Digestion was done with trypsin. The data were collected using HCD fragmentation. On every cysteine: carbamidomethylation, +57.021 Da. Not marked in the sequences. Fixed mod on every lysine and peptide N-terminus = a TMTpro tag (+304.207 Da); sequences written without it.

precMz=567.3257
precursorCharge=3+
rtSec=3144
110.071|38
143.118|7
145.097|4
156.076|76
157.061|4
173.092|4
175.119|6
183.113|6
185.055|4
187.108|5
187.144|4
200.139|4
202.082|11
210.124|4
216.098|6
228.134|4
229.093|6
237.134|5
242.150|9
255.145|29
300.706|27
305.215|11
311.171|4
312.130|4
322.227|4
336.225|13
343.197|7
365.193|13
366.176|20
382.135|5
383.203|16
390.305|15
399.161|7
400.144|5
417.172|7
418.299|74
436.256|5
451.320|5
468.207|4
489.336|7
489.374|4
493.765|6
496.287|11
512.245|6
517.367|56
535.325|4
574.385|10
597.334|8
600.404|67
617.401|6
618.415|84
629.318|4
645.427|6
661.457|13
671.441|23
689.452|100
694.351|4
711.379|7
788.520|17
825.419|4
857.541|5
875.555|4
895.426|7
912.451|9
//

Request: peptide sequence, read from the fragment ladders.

In neutral form, the 3+ precursor at m/z 567.3257 has a mass of 1698.955 Da.

Here is the y series, read from the C-terminus and starting from water plus a proton (19.018):
y1 156.076: +137.058 = H
y2 255.145: +99.069 = V
y3 383.203: +128.058 = Q
y4 496.287: +113.084 = L/I
y5 597.334: +101.047 = T
y6 711.379: +114.045 = N
y7 825.419: +114.040 = N
y8 912.451: +87.032 = S
What remains between the final y ion and the whole peptide (MH+)? 787.51 = residues left unassigned

Reading from the N-terminal end, the b series starts at a proton (1.007):
b1 418.299: +417.292 = L/I with the terminal +304.21
b2 517.367: +99.068 = V
b3 618.415: +101.048 = T
b4 689.452: +71.037 = A
b5 788.520: +99.068 = V
b6 875.555: +87.035 = S

The peptide that matches is LVTAVSNNTIQVH, with a calculated mass of 1698.959 Da. Caveat: nothing in these steps tells L from I.

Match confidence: 99%
Matched peaks: 110.071 = imm H | 145.097 = internal-TA-28 | 156.076 = y_1 | 173.092 = internal-TA | 187.108 = internal-VS | 200.139 = internal-QV-28 | 202.082 = internal-SN | 216.098 = internal-NT | 228.134 = internal-QV | 229.093 = internal-NN | 237.134 = y_2-18 | 242.150 = internal-IQ | 255.145 = y_2 | 305.215 = intact tag | 343.197 = internal-TIQ | 365.193 = y_3-18 | 366.176 = y_3-17 | 383.203 = y_3 | 390.305 = a_1 | 417.172 = internal-SNNT | 418.299 = b_1 | 489.374 = a_2 | 496.287 = y_4 | 517.367 = b_2 | 597.334 = y_5 | 600.404 = b_3-18 | 618.415 = b_3 | 661.457 = a_4 | 671.441 = b_4-18 | 689.452 = b_4 | 694.351 = y_6-17 | 711.379 = y_6 | 788.520 = b_5 | 825.419 = y_7 | 857.541 = b_6-18 | 875.555 = b_6 | 895.426 = y_8-17 | 912.451 = y_8